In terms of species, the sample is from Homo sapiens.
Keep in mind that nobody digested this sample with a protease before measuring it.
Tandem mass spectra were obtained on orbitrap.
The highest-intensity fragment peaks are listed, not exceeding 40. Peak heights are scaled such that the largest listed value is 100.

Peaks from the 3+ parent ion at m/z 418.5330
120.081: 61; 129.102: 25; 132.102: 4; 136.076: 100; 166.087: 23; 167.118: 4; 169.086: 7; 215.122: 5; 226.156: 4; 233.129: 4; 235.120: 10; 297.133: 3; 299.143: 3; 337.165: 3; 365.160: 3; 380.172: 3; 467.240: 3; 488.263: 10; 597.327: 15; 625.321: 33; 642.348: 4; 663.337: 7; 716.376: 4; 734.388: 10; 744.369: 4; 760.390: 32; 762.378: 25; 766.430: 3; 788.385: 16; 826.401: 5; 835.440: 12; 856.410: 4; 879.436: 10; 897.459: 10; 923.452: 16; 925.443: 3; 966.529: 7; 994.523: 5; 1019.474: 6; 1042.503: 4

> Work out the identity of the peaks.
{"166.09": "y_1", "856.41": "y_6", "1019.47": "y_7", "235.12": "b_2", "625.32": "b_5", "762.38": "b_6", "925.44": "b_7", "380.17": "b_3-18", "744.37": "b_6-18", "597.33": "a_5", "734.39": "a_6", "488.26": "int(PYAR)", "788.39": "int(PYARHY)", "120.08": "immonium F", "136.08": "immonium Y"}

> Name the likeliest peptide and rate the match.
HPYARHYYF - confident

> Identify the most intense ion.
The m/z 136.076 peak is immonium Y, meaning the immonium ion of tyrosine.

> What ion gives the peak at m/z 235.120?
The ion b_2 accounts for m/z 235.120: the first 2 residues (HP), charge 1+.

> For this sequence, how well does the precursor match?
m/z calculated: 418.5332. Resulting error: -0.5 ppm.